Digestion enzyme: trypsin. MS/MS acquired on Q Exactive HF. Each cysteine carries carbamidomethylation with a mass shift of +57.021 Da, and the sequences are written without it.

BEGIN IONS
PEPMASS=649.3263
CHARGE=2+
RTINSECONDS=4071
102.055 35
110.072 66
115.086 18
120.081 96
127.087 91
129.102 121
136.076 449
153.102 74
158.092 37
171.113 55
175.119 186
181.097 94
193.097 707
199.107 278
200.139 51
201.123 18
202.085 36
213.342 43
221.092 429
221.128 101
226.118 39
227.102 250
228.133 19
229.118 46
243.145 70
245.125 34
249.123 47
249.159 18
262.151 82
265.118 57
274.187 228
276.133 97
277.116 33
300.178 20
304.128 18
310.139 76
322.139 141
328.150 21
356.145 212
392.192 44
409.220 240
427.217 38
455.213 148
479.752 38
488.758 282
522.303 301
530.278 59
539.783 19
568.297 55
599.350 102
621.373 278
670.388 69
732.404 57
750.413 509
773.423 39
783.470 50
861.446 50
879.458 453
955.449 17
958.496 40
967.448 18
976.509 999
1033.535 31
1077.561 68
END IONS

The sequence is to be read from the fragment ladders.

Precursor (2+) at m/z 649.3263: neutral mass 1296.638 Da.

With water plus a proton (19.018) as the starting point, the y ladder from the C-terminus reads:
y1 175.119: +156.101 = R
y2 262.151: +87.032 = S
y3 409.220: +147.069 = F
y4 522.303: +113.083 = L/I
y5 621.373: +99.070 = V
y6 750.413: +129.040 = E
y7 879.458: +129.045 = E
y8 976.509: +97.051 = P
y9 1077.561: +101.052 = T
How far from the last y ion to MH+? 220.08 = a gap, perhaps G + Y

Stepping through the b ions from the N-terminus, beginning from a proton (1.007):
b2 221.092: +220.085 = a gap, perhaps G + Y
b3 322.139: +101.047 = T

What the steps support is <gap 220.085>TPEEVLFSR; they leave the rest open. L stands for leucine or isoleucine, which have the same mass.

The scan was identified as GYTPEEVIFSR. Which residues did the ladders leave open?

220.085 = GY (calculated 220.085)
Whole peptide: calculated 1296.635 Da, measured 1296.638.

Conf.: near certain, 99%
Peak annotations: y1 (175.119) | y2 (262.151) | y3 (409.220) | y4 (522.303) | y5 (621.373) | y6 (750.413) | y7 (879.458) | y8 (976.509) | y8^2 (488.758) | y9 (1077.561) | b2 (221.092) | b3 (322.139) | y1-NH3 (158.092) | y2-NH3 (245.125) | y3-NH3 (392.192) | y6-H2O (732.404) | y7-H2O (861.446) | y8-H2O (958.496) | y8-H2O^2 (479.752) | y9-H2O^2 (530.278) | b3-H2O (304.128) | a2 (193.097) | TP-CO internal (171.113) | TP-H2O internal (181.097) | TP internal (199.107) | EV-CO internal (201.123) | PE internal (227.102) | EV internal (229.118) | YT internal (265.118) | TPE-H2O internal (310.139) | TPE internal (328.150) | PEE internal (356.145) | PEEV internal (455.213) | PEEVI internal (568.297) | imm E (102.055) | imm F (120.081) | imm Y (136.076)